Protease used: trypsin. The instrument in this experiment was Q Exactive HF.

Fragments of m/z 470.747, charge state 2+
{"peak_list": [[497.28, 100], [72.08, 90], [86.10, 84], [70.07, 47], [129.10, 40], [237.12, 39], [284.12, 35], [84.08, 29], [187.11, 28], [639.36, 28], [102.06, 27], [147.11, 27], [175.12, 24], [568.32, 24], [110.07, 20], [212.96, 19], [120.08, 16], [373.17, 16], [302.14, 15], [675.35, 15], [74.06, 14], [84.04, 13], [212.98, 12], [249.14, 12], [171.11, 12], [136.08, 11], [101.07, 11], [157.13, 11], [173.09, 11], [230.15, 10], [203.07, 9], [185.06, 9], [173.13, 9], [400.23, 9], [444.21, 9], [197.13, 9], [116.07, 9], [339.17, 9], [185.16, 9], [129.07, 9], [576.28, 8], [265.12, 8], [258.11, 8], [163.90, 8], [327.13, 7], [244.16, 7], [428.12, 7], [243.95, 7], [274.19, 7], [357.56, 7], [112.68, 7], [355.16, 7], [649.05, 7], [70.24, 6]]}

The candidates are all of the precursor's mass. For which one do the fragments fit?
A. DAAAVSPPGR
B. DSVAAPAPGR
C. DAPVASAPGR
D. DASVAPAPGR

It is B, DSVAAPAPGR.

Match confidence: very high
Annotated peaks: 175.12 (y1+), 400.23 (y4+), 497.28 (y5+), 249.14 (y5++), 568.32 (y6+), 639.36 (y7+), 203.07 (b2+), 302.14 (b3+), 373.17 (b4+), 444.21 (b5+), 185.06 (b2-H2O+), 284.12 (b3-H2O+), 355.16 (b4-H2O+), 171.11 (internal VA), 187.11 (internal SV), 70.07 (imm. P), 72.08 (imm. V)